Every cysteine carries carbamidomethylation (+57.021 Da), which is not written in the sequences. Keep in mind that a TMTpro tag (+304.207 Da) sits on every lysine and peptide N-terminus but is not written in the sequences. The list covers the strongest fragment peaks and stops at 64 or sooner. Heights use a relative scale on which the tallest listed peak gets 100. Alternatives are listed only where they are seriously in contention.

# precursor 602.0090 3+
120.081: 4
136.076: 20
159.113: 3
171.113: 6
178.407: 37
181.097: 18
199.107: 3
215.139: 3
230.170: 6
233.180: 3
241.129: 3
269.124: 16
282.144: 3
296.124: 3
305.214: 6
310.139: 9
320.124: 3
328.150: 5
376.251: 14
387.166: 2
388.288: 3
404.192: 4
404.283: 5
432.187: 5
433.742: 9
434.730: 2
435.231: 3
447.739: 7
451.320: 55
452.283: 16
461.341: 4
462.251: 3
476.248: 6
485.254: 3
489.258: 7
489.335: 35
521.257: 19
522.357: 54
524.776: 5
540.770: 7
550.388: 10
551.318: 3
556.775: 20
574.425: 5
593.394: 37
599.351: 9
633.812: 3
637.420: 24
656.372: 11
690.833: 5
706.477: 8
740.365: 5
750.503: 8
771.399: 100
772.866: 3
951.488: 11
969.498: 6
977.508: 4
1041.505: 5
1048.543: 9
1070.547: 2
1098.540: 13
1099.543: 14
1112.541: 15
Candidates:
* FFGDPTELAAK 0.99
Precursor error: -0.7 ppm | Bonds covered: 9 of 10 | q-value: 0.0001 | Protein match: Spectrin beta chain, non-erythrocytic 4 (SPTBN4, Q9H254) | Residues: 2133-2143 | Residues whose order the peaks leave open: P5-T6
Assigned peaks:
imm F 120.081
internal PT-CO 171.113
internal PT-H2O 181.097
internal PT 199.107
cleaved tag 305.214
internal PTE-H2O 310.139
internal FGD 320.124
internal PTE 328.150
y1 451.320
b1 452.283
y2 522.357
y3 593.394
b2 599.351
b3 656.372
y4 706.477
b4 771.399
b6-H2O 951.488
b6 969.498
a7 1070.547
b7 1098.540
b7 iso1 1099.543

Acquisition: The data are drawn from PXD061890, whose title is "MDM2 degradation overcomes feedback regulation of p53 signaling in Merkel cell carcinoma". Sampled organism(s): Homo sapiens. The proteins had been digested by trypsin. Spectra from Orbitrap Fusion Lumos, fragmentation method HCD.